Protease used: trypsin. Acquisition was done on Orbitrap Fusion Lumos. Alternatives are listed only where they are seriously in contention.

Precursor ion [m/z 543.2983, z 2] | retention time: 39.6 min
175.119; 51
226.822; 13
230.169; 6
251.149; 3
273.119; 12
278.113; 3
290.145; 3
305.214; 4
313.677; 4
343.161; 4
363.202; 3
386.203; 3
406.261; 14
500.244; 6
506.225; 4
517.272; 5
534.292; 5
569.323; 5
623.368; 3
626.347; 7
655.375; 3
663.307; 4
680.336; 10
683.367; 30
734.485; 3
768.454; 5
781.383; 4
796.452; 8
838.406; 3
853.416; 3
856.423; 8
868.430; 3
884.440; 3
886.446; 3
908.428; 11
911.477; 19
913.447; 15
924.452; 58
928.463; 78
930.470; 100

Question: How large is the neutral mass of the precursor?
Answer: 1084.582 Da; that is (m/z − 1.00728) times 2.

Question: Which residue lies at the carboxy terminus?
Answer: R (arginine).

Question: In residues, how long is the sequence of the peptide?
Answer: 7 residues in total.

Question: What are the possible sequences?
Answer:
  (tmtpro)-TYGGLDR, almost certain

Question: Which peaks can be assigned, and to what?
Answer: 175.12 [y1]; 683.37 [b4]; 911.48 [b6]; 406.26 [b1]; 273.12 [y2-NH3]; 680.34 [y6]; 796.45 [b5]; 626.35 [b3]; 500.24 [y5-NH3]; 768.45 [a5]; 534.29 [prec-H2O 2+]; 517.27 [y5]; 569.32 [b2]; 305.21 [cleaved tag]; 343.16 [GGLD internal]; 663.31 [y6-NH3]; 290.15 [y2]; 655.38 [a4]; 386.20 [y3-NH3]; 278.11 [YGG internal]